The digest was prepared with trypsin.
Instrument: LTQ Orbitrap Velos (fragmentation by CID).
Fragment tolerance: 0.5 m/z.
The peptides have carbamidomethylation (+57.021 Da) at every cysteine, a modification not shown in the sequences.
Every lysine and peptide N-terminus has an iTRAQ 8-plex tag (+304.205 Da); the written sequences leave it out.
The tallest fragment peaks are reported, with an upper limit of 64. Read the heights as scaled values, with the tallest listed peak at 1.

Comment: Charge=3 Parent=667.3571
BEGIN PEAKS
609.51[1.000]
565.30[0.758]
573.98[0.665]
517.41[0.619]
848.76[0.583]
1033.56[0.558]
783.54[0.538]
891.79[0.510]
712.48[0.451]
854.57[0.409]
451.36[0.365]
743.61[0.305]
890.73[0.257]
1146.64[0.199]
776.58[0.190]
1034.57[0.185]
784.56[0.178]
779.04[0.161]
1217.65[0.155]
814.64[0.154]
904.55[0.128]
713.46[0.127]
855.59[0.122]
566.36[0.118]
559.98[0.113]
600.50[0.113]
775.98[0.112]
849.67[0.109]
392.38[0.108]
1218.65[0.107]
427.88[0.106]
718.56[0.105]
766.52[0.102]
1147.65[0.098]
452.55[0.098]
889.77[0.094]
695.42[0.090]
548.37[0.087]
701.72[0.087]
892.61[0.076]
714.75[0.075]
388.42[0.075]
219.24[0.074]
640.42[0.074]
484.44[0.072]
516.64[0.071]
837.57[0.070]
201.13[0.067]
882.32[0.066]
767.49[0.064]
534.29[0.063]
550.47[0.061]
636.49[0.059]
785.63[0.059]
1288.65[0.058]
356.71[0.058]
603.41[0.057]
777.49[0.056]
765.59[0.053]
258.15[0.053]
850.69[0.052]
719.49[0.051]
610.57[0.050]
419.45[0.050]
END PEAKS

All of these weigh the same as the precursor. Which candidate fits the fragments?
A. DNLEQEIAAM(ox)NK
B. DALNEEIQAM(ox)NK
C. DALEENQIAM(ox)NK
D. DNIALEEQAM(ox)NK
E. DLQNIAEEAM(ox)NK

Candidate A. Matched ions (b and y): 17 for A, 9 for B, 8 for C, 10 for D and 8 for E.

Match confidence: secure, 99%
Annotation:
356.71 → y3^2
392.38 → y4^2 or a1
427.88 → y5^2
451.36 → y1
452.55 → y1+i
484.44 → y6^2
517.41 → b6^2
534.29 → b2
548.37 → y2-NH3
565.30 → y2
566.36 → y2+i
573.98 → b7^2
600.50 → b8-H2O^2
609.51 → b8^2
695.42 → y3-NH3
712.48 → y3
713.46 → y3+i
718.56 → b10^2
766.52 → y4-NH3 or b11-H2O^2
776.58 → b4
777.49 → b4+i
783.54 → y4
784.56 → y4+i
837.57 → y5-NH3
854.57 → y5
855.59 → y5+i
904.55 → b5
1033.56 → b6
1034.57 → b6+i
1146.64 → b7
1147.65 → b7+i
1217.65 → b8
1218.65 → b8+i
1288.65 → b9